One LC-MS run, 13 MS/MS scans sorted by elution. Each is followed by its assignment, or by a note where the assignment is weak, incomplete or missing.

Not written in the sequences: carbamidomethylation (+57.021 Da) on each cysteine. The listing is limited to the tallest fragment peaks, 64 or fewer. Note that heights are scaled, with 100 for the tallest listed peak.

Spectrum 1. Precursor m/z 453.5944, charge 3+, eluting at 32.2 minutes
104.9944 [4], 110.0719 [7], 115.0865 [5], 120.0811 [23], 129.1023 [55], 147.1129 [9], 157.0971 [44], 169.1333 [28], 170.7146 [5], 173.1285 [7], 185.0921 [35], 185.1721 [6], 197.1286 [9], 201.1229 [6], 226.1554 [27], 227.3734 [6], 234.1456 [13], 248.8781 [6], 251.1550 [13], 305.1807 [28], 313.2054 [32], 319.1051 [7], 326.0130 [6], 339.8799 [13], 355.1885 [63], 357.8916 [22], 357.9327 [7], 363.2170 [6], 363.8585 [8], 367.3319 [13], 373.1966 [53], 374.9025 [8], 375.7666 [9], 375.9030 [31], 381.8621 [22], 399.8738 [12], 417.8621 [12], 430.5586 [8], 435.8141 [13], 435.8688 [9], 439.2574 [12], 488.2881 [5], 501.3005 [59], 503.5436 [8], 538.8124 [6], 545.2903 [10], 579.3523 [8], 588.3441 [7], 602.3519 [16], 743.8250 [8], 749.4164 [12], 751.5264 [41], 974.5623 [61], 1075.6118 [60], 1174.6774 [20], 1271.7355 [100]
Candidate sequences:
* SPVTPKFTPVASK - 0.99
Matched intensity: 57%
Peak identities: Imm-F 120.0811, y1-18 129.1023, y1 147.1129, a2 157.0971, internal PV-28 169.1333, internal VT-28 173.1285, b2 185.0921, internal PV 197.1286, internal VT 201.1229, internal PK 226.1554, y2 234.1456, y5^2 251.1550, y3 305.1807, y8^2 439.2574, y5 501.3005, y6 602.3519, y7 749.4164, y9 974.5623, y10 1075.6118, y11 1174.6774, y12 1271.7355

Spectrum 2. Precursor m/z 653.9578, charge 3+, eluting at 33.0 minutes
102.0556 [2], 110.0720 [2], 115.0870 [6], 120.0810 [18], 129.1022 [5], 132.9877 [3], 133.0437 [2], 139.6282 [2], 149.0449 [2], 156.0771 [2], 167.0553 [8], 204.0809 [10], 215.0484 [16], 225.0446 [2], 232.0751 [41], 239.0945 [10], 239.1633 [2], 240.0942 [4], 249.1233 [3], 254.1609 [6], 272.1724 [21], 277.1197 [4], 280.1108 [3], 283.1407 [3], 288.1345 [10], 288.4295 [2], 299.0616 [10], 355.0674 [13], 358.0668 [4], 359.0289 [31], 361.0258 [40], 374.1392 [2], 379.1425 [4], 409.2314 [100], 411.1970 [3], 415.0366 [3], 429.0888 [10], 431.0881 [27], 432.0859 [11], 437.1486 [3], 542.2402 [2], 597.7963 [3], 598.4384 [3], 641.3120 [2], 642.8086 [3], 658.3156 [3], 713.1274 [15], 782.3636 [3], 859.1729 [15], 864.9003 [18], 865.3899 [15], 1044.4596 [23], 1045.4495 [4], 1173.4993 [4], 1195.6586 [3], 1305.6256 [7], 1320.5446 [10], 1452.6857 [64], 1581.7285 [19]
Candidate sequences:
* ACFEPANQMVKCDPRH - 0.90
Matched intensity: 47%
Peak identities: Imm-E 102.0556, Imm-H 110.0720, Imm-F 120.0810, Imm-C(cam) 133.0437, y1 156.0771, a2 204.0809, b2 232.0751, internal FE-28 249.1233, internal PR 254.1609, internal FE 277.1197, internal PAN 283.1407, b3 379.1425, y3 409.2314, internal PANQ 411.1970, internal CFE 437.1486, internal PANQM 542.2402, internal PANQMV 641.3120, y13-18^2 782.3636, y14^2 864.9003, y12 1452.6857, y13 1581.7285

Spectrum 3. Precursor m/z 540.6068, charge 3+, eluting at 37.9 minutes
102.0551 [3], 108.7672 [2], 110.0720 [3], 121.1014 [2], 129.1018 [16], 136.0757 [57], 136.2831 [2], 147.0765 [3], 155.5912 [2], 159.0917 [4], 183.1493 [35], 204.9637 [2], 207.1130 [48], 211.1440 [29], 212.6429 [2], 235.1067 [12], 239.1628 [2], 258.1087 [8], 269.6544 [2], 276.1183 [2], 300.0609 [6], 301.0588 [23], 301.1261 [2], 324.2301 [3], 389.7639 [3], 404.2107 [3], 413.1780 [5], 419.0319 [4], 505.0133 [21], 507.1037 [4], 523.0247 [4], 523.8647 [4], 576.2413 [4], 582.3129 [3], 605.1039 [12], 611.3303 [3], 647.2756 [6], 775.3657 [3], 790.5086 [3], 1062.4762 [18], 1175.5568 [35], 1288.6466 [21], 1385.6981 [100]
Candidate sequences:
* YAPIISAEKAYHEQ - 0.99
Matched intensity: 75%
Peak identities: Imm-E 102.0551, Imm-H 110.0720, Imm-Y 136.0757, y1 147.0765, internal PI-28 183.1493, a2 207.1130, internal PI 211.1440, b2 235.1067, y2-18 258.1087, y2 276.1183, internal YH 301.1261, y3 413.1780, y4 576.2413, y5 647.2756, y6 775.3657, y9 1062.4762, y10 1175.5568, y11 1288.6466, y12 1385.6981

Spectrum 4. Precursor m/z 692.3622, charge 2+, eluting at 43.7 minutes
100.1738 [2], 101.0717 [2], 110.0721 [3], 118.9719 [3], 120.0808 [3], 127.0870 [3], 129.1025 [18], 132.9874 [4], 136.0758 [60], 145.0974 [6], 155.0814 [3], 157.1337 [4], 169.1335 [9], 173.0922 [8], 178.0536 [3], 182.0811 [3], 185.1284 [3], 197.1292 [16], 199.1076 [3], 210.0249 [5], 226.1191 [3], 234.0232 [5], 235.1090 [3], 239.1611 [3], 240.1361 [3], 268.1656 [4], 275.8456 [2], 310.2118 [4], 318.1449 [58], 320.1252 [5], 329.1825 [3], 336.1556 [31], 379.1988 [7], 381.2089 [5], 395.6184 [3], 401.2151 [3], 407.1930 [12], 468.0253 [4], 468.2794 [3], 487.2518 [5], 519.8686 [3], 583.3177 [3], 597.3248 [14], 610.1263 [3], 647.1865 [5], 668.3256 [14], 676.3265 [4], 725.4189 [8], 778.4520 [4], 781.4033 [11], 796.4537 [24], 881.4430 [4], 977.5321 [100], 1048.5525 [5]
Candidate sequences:
* ATYAPVISAEKAY - 0.99
Matched intensity: 70%
Peak identities: Imm-Y 136.0758, a2 145.0974, b2-18 155.0814, internal PV-28 169.1335, b2 173.0922, y1 182.0811, internal PV 197.1292, y2-18 235.1090, internal APV 268.1656, internal PVI 310.2118, b3-18 318.1449, internal AEK 329.1825, b3 336.1556, a4 379.1988, b4 407.1930, internal PVISA 468.2794, internal PVISAE 597.3248, y6 668.3256, y7 781.4033, y9 977.5321

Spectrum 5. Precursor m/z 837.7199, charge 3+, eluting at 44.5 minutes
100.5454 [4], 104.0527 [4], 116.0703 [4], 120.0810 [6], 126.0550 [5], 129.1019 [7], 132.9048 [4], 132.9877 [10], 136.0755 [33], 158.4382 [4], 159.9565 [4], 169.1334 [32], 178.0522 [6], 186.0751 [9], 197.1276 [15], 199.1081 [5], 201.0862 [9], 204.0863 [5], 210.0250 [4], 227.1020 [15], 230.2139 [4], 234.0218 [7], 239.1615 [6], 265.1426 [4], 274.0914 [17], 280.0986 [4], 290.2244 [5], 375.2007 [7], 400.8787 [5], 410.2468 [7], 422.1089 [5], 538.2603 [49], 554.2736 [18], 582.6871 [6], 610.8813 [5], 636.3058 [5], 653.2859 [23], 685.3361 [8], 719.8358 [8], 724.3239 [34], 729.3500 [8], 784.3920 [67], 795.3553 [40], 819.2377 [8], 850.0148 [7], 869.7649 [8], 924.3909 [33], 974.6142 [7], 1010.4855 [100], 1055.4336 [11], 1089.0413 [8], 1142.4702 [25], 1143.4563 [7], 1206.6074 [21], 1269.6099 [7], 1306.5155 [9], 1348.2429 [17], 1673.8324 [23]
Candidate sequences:
* RGPVSGTEPEPVYSMEAADYREA - 0.99
Matched intensity: 68%
Peak identities: Imm-M 104.0527, Imm-Y 136.0755, internal PV-28 169.1334, internal PV 197.1276, internal EP-28 199.1081, y2-18 201.0862, internal EP 227.1020, y3 375.2007, b4 410.2468, y4 538.2603, b11^2 554.2736, y5 653.2859, b13^2 685.3361, y6 724.3239, b8 784.3920, y7 795.3553, y8 924.3909, b10 1010.4855, y9 1055.4336, y10 1142.4702, b12 1206.6074

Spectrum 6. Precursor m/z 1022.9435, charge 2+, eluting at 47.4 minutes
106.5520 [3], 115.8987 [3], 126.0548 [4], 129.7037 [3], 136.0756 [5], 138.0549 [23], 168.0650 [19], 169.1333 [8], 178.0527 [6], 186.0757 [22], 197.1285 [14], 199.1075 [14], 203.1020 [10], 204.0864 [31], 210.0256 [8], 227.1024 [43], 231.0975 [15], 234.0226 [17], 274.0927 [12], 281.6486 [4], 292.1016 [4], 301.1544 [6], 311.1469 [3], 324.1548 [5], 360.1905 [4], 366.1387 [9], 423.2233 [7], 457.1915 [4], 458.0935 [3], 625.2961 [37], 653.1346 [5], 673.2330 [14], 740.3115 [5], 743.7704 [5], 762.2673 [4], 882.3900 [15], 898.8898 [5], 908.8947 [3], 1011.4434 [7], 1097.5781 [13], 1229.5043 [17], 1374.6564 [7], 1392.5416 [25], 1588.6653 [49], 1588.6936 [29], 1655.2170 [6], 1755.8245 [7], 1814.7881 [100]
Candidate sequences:
* TEPEPVYSMEAADYREAS - 0.90
Matched intensity: 40%
Peak identities: Imm-Y 136.0756, a2 203.1020, b2 231.0975, internal PEP 324.1548, internal PVY 360.1905, internal PEPV 423.2233, b4 457.1915, y5 625.2961, y6 740.3115, y8 882.3900, y16-18^2 898.8898, y9 1011.4434, y11 1229.5043, y14 1588.6936, y16 1814.7881

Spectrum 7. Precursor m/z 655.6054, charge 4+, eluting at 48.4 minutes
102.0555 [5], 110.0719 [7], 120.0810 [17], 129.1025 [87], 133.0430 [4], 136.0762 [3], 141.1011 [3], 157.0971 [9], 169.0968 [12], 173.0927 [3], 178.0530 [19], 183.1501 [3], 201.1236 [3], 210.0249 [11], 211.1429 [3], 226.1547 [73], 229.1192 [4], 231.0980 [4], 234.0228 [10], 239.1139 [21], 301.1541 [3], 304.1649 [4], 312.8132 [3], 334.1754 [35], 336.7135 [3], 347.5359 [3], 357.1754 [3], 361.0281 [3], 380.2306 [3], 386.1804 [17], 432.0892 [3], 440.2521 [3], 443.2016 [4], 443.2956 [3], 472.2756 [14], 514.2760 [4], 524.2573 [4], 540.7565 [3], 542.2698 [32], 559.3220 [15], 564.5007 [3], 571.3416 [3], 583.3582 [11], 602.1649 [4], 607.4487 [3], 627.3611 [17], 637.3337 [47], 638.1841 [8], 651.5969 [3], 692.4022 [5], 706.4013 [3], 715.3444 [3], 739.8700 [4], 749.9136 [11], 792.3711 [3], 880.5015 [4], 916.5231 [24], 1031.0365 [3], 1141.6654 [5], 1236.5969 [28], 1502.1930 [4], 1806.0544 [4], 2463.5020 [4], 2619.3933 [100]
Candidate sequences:
* GVKGKFMSASQDLEPKPLFPKPAF - 0.90
Matched intensity: 48%
Peak identities: Imm-E 102.0555, Imm-F 120.0810, a2 129.1025, b2 157.0971, y3 334.1754, internal QDL 357.1754, y5 559.3220, y10^2 571.3416, internal PKPLF 583.3582, y12^2 692.4022, y6 706.4013, b14^2 739.8700, y13^2 749.9136, y8 916.5231, b19^2 1031.0365, y10 1141.6654, b12 1236.5969, precursor 2619.3933

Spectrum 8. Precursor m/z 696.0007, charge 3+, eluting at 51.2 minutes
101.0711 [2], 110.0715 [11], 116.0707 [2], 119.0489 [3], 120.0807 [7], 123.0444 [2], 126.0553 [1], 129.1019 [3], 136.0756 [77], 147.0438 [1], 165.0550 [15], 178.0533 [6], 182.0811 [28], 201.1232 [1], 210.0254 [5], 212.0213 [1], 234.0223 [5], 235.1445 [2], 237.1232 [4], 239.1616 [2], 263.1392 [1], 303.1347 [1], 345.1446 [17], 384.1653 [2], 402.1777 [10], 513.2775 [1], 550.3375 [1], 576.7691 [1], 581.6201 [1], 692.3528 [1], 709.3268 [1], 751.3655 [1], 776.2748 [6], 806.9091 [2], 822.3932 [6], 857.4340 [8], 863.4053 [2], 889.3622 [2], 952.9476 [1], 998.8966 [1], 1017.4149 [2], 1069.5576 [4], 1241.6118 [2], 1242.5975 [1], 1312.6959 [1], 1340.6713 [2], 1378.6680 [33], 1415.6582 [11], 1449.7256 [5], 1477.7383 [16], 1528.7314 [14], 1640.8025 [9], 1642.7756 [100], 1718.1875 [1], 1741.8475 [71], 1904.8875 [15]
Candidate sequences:
* TYHGDSDLQLERINVYY - 0.99
Matched intensity: 71%
Peak identities: Imm-Q 101.0711, Imm-H 110.0715, Imm-Y 136.0756, y1 182.0811, internal VY-28 235.1445, a2 237.1232, internal VY 263.1392, y2 345.1446, b3-18 384.1653, b3 402.1777, internal ERIN 513.2775, b7 776.2748, b8 889.3622, b16^2 952.9476, b9 1017.4149, y8 1069.5576, b12 1415.6582, b13 1528.7314, b14 1642.7756, b15 1741.8475, b16 1904.8875

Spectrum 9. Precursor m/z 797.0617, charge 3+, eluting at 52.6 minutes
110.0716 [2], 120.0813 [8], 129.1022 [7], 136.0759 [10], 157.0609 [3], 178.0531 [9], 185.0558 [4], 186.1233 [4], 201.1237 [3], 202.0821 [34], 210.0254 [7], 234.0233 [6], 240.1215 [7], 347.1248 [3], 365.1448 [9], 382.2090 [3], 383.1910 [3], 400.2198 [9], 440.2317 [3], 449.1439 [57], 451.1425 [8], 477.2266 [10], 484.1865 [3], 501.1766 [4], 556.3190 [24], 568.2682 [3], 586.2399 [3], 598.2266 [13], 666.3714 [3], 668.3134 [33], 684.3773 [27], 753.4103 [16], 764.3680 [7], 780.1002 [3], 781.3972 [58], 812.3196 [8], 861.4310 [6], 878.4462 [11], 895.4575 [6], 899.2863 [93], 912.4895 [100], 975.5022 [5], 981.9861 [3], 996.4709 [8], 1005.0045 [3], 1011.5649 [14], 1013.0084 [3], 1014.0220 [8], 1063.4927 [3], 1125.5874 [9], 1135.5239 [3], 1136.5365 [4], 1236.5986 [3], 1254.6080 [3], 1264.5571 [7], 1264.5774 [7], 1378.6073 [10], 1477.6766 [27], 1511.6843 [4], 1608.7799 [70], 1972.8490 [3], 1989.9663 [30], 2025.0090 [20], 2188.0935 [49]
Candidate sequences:
* SNYFRLPPCENVDLQRPNGL - 0.99
Matched intensity: 67%
Peak identities: Imm-F 120.0813, Imm-Y 136.0759, b2-17 185.0558, b2 202.0821, b3 365.1448, y4-18 382.2090, y4-17 383.1910, y4 400.2198, internal PPCE 484.1865, internal PCEN 501.1766, y5 556.3190, b9^2 568.2682, internal PPCEN 598.2266, b5 668.3134, y6 684.3773, b6-17 764.3680, b6 781.3972, y15^2 861.4310, b7 878.4462, y8-17 895.4575, y8 912.4895, b8 975.5022, y9 1011.5649, y17^2 1013.0084, y10 1125.5874, b9 1135.5239, b9 isotope 1136.5365, b10 1264.5774, b11 1378.6073, b12 1477.6766, y14 1608.7799, b16 1989.9663, y17 2025.0090, y18 2188.0935

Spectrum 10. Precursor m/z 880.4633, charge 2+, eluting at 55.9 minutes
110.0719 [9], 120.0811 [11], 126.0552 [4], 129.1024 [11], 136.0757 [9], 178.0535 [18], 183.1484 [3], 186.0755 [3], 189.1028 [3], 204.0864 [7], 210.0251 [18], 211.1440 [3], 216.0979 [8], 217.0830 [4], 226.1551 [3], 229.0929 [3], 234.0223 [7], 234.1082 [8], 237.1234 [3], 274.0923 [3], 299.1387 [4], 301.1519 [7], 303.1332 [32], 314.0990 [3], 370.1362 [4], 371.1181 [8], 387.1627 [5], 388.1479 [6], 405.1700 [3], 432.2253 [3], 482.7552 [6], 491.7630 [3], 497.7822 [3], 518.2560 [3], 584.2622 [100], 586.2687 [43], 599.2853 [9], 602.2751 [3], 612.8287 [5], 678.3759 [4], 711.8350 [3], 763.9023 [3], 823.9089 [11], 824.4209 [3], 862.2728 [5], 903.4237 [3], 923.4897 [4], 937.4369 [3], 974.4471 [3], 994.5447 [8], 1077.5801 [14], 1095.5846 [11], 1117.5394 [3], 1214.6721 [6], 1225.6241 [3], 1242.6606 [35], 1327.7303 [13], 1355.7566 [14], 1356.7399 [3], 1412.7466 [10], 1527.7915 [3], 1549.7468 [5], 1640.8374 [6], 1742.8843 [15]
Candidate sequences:
* IPPRGLSMAATFIGNNT - 0.99
Matched intensity: 34%
Peak identities: Imm-F 120.0811, a2 183.1484, b2 211.1440, y2-18 216.0979, y2-17 217.0830, y2 234.1082, y4-18 387.1627, y4-17 388.1479, y4 405.1700, internal FIGN 432.2253, b10^2 497.7822, y5 518.2560, b12-18^2 612.8287, b13^2 678.3759, b15^2 763.9023, y16^2 823.9089, b10 994.5447, b11-18 1077.5801, b11 1095.5846, a12 1214.6721, b12-17 1225.6241, b12 1242.6606, b13 1355.7566, b14 1412.7466, y15 1549.7468, b16 1640.8374

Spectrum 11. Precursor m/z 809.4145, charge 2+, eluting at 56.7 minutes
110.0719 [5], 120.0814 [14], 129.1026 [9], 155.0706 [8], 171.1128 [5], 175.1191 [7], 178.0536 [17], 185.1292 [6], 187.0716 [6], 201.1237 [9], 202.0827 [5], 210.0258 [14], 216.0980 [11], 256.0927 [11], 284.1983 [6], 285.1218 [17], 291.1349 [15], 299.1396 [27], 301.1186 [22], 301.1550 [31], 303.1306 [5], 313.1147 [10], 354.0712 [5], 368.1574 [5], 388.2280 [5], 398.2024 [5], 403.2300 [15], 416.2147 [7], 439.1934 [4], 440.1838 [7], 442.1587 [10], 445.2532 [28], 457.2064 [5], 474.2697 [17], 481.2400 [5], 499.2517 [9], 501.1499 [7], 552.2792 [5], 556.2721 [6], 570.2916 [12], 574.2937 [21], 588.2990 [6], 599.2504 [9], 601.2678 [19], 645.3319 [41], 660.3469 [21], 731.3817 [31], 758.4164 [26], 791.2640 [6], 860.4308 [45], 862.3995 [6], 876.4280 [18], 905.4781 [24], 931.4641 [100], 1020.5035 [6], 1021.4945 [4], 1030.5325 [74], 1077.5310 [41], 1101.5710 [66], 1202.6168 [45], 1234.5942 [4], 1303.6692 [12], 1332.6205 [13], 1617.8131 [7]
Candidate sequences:
* LSNTTAVAEAWARLD - 0.99
Matched intensity: 49%
Peak identities: internal AV 171.1128, b2 201.1237, internal SN 202.0827, internal NT 216.0980, internal SNT-18 285.1218, internal SNT 303.1306, b4-18 398.2024, y3 403.2300, b4 416.2147, y4 474.2697, b5-18 499.2517, b6-18 570.2916, b6 588.2990, y5 660.3469, y6 731.3817, y7 860.4308, y8 931.4641, y9 1030.5325, y10 1101.5710, y11 1202.6168, y12 1303.6692

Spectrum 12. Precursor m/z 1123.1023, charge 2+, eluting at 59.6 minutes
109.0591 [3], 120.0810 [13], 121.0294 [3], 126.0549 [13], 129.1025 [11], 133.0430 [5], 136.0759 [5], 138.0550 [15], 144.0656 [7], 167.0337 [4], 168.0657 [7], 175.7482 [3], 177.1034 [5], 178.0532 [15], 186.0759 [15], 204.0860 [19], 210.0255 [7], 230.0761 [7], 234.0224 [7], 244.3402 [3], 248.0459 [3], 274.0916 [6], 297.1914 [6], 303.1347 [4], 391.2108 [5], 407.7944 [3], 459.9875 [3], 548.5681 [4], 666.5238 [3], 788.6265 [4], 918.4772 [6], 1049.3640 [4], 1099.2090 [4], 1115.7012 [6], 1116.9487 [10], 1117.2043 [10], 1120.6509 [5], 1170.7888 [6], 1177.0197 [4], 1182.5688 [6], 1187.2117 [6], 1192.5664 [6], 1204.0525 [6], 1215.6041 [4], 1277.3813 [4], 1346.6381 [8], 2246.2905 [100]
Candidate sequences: no reliable match

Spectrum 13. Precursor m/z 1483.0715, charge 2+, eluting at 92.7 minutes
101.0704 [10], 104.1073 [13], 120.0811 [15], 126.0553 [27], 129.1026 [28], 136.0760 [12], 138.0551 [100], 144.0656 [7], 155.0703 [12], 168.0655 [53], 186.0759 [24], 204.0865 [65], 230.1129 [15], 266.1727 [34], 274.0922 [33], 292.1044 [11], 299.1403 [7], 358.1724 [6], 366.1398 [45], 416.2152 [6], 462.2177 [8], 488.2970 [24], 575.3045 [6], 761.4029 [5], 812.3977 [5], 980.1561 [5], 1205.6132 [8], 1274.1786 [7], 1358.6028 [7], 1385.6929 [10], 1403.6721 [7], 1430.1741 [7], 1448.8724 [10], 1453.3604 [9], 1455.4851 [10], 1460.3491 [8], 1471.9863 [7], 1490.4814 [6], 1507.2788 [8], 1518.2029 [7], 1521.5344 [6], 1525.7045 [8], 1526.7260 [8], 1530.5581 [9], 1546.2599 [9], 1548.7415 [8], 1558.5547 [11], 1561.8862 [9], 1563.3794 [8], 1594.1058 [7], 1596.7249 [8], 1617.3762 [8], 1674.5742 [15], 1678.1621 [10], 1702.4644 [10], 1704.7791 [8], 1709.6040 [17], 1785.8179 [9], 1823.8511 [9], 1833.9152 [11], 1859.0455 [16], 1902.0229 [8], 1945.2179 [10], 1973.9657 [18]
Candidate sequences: not identified

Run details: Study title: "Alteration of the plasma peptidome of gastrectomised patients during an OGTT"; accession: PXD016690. The sample material stems from Homo sapiens. The study asks how gastric surgery changes the plasma gut hormone response to an oral glucose tolerance test. Plasma from gastrectomised and control individuals was profiled by peptidomics to monitor insulin and incretin peptides together. Plasma (50 µL) precipitated with 80% acetonitrile (with bovine insulin internal standard), supernatant dried under nitrogen, Oasis HLB PRiME SPE cleanup, reconstituted in 0.1% formic acid; LC-MS on Q Exactive Plus. Recorded for this sample: material: blood plasma; extract: acetonitrile precipitation and HLB solid-phase extraction (peptides). Sample preparation did not include digestion with a protease.